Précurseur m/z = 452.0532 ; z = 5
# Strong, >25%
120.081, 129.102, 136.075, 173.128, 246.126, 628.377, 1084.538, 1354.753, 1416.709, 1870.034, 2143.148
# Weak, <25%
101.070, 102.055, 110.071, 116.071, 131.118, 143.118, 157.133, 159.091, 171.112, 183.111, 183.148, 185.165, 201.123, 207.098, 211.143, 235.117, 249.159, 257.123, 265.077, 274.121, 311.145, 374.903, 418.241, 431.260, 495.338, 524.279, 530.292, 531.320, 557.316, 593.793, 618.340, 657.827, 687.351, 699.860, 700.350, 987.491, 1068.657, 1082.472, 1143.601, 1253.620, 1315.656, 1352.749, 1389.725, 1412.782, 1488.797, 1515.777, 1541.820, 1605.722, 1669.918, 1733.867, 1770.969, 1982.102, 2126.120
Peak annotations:
Imm-E: 102.055
a2: 246.126
b2: 274.121
y3: 418.241
internal-PLRK: 495.338
y4: 531.320
y14^3+: 557.316
y5: 628.377
y12: 1412.782
y13: 1541.820
y14: 1669.918
y15: 1770.969
y16: 1870.034
y18-17: 2126.120
y18: 2143.148
Proposed peptide: IC[+57.0215]IVTKEGIREETVPLRKD
Confidence: confident, 99%
Close rivals: none
Formula: C97H170N28O31S
Cleavages seen: 10 of 18
Species: Mus musculus
Observed mass: 2255.230 Da
Residues the ladder does not order: G8-V14, R17-D19

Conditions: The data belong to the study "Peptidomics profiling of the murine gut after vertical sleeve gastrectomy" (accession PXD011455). Taxonomy: Mus musculus. The sample: extract: 80% acetonitrile supernatant, HLB solid phase extraction, reduced and alkylated peptides. The peptides went into the measurement without being digested by a protease. Acquisition instrument: Q Exactive.